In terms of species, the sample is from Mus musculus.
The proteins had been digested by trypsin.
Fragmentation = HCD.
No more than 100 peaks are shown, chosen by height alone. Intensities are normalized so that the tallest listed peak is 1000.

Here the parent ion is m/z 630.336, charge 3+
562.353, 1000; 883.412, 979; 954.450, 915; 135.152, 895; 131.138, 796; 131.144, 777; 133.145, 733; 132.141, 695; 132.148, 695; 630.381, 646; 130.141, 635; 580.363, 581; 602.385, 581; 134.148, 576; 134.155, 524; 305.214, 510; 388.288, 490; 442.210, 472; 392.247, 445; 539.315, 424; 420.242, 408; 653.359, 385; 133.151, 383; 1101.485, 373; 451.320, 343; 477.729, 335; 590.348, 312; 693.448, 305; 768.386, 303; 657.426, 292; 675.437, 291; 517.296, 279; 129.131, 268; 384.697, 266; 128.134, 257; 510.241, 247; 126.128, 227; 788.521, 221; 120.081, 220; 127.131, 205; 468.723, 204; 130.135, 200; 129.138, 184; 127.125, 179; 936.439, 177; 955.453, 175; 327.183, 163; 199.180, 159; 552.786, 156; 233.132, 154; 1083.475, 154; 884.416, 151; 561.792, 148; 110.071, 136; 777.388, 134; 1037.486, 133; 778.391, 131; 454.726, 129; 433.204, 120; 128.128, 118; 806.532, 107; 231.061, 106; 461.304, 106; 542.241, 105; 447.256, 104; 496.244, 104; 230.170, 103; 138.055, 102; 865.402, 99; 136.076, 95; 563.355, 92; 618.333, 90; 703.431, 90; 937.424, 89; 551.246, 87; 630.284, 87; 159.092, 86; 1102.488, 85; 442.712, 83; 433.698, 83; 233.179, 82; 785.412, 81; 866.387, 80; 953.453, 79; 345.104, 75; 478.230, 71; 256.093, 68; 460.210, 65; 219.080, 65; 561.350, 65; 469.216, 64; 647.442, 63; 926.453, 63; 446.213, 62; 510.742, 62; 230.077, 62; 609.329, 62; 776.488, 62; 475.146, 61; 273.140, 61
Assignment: [TMTpro]-SFNDDAM[Oxidation]LIE[Dehydrated]K[TMTpro]
Assignment confidence: 65%
Neutral mass: 1887.986 Da
Fragment matches: 120.08: imm. F; 126.13: reporter; 127.13: reporter; 127.13: reporter; 128.13: reporter; 128.13: reporter; 129.13: reporter; 129.14: reporter; 130.14: reporter; 130.14: reporter; 131.14: reporter; 131.14: reporter; 132.14: reporter; 132.15: reporter; 133.15: reporter; 133.15: reporter; 134.15: reporter; 134.16: reporter; 135.15: reporter; 219.08: internal-AM[Oxidation]; 230.08: internal-ND; 231.06: internal-DD; 305.21: whole tag; 345.10: internal-NDD; 392.25: b1; 451.32: y1; 539.32: b2; 562.35: y2; 563.36: y2 isotope; 653.36: b3; 657.43: y3-H2O; 675.44: y3; 768.39: b4; 788.52: y4; 865.40: b5-H2O; 866.39: b5-NH3; 883.41: b5; 884.42: b5 isotope; 926.45: a6; 936.44: b6-H2O; 937.42: b6-NH3; 954.45: b6; 955.45: b6 isotope; 1037.49: b7-CH4SO; 1083.48: b7-H2O; 1101.49: b7; 1102.49: b7 isotope